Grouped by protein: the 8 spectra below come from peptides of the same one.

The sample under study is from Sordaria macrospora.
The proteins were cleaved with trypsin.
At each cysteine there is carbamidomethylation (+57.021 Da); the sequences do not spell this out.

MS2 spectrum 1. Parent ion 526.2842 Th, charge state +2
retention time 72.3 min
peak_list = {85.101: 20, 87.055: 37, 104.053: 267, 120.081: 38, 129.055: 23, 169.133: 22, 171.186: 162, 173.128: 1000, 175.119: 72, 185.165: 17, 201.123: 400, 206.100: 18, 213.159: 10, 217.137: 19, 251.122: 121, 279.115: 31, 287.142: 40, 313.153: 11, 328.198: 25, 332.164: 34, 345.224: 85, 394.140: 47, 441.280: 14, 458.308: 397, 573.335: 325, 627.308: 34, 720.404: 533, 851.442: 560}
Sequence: SLMFDLGLR (prob. 0.99)
Peak assignments:
175.119 y1
345.224 y3
458.308 y4
573.335 y5
720.404 y6
851.442 y7
201.123 b2
332.164 b3
328.198 y3-NH3
441.280 y4-NH3
173.128 a2
251.122 internal-MF-CO
279.115 internal-MF
394.140 internal-MFD
104.053 Imm-M
120.081 Imm-F

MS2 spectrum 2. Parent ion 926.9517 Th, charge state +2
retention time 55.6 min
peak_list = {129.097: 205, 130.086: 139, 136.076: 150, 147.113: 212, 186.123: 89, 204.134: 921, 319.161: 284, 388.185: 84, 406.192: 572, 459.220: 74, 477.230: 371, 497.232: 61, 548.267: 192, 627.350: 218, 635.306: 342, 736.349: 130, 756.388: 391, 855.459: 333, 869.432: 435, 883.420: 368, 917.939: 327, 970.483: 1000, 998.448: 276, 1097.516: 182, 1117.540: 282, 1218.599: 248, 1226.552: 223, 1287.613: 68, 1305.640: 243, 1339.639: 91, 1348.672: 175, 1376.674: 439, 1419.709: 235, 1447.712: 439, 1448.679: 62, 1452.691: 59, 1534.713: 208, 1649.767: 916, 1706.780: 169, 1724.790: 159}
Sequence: DRELIEVDFTSAASDGK (prob. 0.99)
Peak assignments:
147.113 y1
204.134 y2
319.161 y3
406.192 y4
477.230 y5
548.267 y6
635.306 y7
736.349 y8
883.420 y9
998.448 y10
1097.516 y11
1226.552 y12
1339.639 y13
869.432 y16 2+
627.350 b5
756.388 b6
855.459 b7
970.483 b8
1117.540 b9
1218.599 b10
1305.640 b11
1376.674 b12
1447.712 b13
1649.767 b15
1706.780 b16
130.086 y1-NH3
186.123 y2-H2O
388.185 y4-H2O
459.220 y5-H2O
497.232 b4-NH3
1287.613 b11-H2O
1348.672 a12
1419.709 a13
917.939 p-H2O 2+

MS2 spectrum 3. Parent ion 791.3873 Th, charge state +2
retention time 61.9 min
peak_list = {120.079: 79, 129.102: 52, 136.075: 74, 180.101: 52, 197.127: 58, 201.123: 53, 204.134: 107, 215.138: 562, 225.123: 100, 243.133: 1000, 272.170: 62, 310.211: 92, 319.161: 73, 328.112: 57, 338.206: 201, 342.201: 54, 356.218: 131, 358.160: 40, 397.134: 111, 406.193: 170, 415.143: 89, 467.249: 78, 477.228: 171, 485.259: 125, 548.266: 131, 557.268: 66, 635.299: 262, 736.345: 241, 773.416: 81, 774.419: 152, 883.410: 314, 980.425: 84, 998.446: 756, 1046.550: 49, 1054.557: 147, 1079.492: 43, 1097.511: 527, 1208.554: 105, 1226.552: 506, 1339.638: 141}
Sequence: ELIEVDFTSAASDGK (prob. 0.99)
Peak assignments:
204.134 y2
319.161 y3
406.193 y4
477.228 y5
548.266 y6
635.299 y7
736.345 y8
883.410 y9
998.446 y10
1097.511 y11
1226.552 y12
1339.638 y13
243.133 b2
356.218 b3
485.259 b4
129.102 y1-H2O
980.425 y10-H2O
1079.492 y11-H2O
225.123 b2-H2O
338.206 b3-H2O
467.249 b4-H2O
215.138 a2
342.201 internal-IEV
120.079 Imm-F

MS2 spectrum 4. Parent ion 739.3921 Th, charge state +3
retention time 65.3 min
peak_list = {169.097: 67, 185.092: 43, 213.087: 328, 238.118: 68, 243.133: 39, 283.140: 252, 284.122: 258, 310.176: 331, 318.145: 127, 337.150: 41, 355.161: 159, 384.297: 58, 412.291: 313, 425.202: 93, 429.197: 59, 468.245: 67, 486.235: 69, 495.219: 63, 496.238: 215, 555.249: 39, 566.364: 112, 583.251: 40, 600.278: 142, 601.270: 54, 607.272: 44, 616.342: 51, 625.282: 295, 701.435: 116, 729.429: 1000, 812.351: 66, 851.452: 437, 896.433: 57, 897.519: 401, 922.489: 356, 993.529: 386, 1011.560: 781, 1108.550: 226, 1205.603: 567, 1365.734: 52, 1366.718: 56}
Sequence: KGLLPGYPANPDAAILEADYK (prob. 0.99)
Peak assignments:
310.176 y2
425.202 y3
496.238 y4
625.282 y5
851.452 y7
922.489 y8
993.529 y9
1108.550 y10
1205.603 y11
412.291 b4
566.364 b6
729.429 b7
897.519 b9
1011.560 b10
607.272 y5-H2O
169.097 b2-NH3
384.297 a4
701.435 a7
185.092 internal-PD-CO
213.087 internal-PD
243.133 internal-LE
283.140 internal-PAN
284.122 internal-PDA
318.145 internal-PGY
355.161 internal-PDAA
429.197 internal-LEAD
468.245 internal-PDAAI
486.235 internal-PGYPA
495.219 internal-PANPD
600.278 internal-PGYPAN

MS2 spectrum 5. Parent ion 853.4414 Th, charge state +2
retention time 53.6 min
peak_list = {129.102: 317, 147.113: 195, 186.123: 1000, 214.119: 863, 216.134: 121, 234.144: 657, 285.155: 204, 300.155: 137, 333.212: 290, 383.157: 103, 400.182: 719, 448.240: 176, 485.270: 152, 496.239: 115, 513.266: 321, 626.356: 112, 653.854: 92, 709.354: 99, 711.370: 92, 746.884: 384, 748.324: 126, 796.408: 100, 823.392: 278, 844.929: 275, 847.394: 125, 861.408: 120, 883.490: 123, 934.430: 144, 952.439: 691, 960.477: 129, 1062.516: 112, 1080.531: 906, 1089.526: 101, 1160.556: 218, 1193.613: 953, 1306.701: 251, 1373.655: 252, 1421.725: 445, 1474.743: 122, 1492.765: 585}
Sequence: NVADILKENNFDVSK (prob. 0.99)
Peak assignments:
147.113 y1
234.144 y2
333.212 y3
448.240 y4
709.354 y6
823.392 y7
952.439 y8
1080.531 y9
1193.613 y10
1306.701 y11
653.854 y11 2+
1421.725 y12
711.370 y12 2+
1492.765 y13
746.884 y13 2+
214.119 b2
285.155 b3
400.182 b4
513.266 b5
626.356 b6
883.490 b8
1373.655 b12
129.102 y1-H2O
216.134 y2-H2O
934.430 y8-H2O
1062.516 y9-H2O
1474.743 y13-H2O
383.157 b4-NH3
496.239 b5-NH3
186.123 a2
485.270 a5
844.929 p-NH3 2+
300.155 internal-ADI

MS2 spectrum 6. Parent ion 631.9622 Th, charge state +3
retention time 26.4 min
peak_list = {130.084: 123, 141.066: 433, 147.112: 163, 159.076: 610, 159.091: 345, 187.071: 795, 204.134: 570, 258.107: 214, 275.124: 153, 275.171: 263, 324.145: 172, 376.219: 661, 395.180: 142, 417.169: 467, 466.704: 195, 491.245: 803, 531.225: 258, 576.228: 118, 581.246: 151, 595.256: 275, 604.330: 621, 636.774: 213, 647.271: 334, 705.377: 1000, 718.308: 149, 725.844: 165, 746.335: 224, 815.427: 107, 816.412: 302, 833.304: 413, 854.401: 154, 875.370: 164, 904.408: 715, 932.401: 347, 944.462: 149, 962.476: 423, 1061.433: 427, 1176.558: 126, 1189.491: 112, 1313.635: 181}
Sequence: GEAWHHDVEQTIDTAGK (prob. 0.99)
Peak assignments:
147.112 y1
204.134 y2
275.171 y3
376.219 y4
491.245 y5
604.330 y6
705.377 y7
962.476 y9
1313.635 y12
725.844 y13 2+
854.401 y15 2+
187.071 b2
258.107 b3
581.246 b5
718.308 b6
417.169 b7 2+
932.401 b8
466.704 b8 2+
1061.433 b9
531.225 b9 2+
1189.491 b10
595.256 b10 2+
130.084 y1-NH3
815.427 y8-H2O
816.412 y8-NH3
944.462 y9-H2O
636.774 b11-H2O 2+
159.076 a2
904.408 a8
275.124 internal-HH
324.145 internal-WH
395.180 internal-AWH
576.228 internal-WHHD
159.091 Imm-W

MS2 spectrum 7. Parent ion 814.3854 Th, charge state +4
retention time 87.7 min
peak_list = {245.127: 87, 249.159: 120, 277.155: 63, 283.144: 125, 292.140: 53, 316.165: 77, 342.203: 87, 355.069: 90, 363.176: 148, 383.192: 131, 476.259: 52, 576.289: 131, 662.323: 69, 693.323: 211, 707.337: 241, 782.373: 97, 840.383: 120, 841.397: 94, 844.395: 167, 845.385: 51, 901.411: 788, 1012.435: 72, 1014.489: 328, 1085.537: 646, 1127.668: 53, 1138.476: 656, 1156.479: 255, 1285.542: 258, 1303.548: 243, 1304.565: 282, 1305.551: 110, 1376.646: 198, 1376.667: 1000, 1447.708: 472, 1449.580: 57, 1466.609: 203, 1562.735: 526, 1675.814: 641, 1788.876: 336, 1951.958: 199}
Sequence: FPAVDYFGDGSFYLLDAPGHAIGHMCGLAR (prob. 0.98)
Peak assignments:
576.289 y5
707.337 y6
844.395 y7
901.411 y8
1014.489 y9
1085.537 y10
1376.667 y13
1447.708 y14
1562.735 y15
1675.814 y16
1788.876 y17
1951.958 y18
245.127 b2
316.165 b3
693.323 b6
840.383 b7
1012.435 b9
1156.479 b11
1303.548 b12
1466.609 b13
1138.476 b11-H2O
1285.542 b12-H2O
249.159 internal-YL-CO
277.155 internal-YL
292.140 internal-PGH
342.203 internal-LLD
363.176 internal-APGH
383.192 internal-PAVD
476.259 internal-PGHAI

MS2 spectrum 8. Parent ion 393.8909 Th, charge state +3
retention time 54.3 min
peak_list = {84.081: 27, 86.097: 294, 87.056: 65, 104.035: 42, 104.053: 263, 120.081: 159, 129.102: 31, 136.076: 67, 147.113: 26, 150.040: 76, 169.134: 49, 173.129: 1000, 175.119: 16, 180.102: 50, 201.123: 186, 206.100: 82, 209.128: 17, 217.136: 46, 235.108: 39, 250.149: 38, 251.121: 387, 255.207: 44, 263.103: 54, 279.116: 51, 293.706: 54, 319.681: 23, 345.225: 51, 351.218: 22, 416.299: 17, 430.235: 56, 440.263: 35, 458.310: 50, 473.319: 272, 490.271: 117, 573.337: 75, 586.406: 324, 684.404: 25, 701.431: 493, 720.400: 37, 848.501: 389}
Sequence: SLMFDLGLRK (prob. 0.99)
Peak assignments:
147.113 y1
416.299 y3
473.319 y4
586.406 y5
293.706 y5 2+
701.431 y6
351.218 y6 2+
848.501 y7
490.271 y8 2+
201.123 b2
129.102 y1-H2O
684.404 y6-NH3
173.129 a2
235.108 internal-FD-CO
251.121 internal-MF-CO
263.103 internal-FD
279.116 internal-MF
84.081 Imm-K-NH3
86.097 Imm-L/I
104.053 Imm-M
120.081 Imm-F

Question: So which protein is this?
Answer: Metallo-beta-lactamase domain-containing protein (SMACR_07719, A0A8S8ZB48).

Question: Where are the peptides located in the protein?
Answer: SLMFDLGLR (63-71), SLMFDLGLRK (63-72), NVADILKENNFDVSK (97-111), KGLLPGYPANPDAAILEADYK (145-165), DRELIEVDFTSAASDGK (166-182), ELIEVDFTSAASDGK (168-182), FPAVDYFGDGSFYLLDAPGHAIGHMCGLAR (192-221), GEAWHHDVEQTIDTAGK (300-316).

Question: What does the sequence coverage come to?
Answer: Of 399 residues, they cover 110 (28%).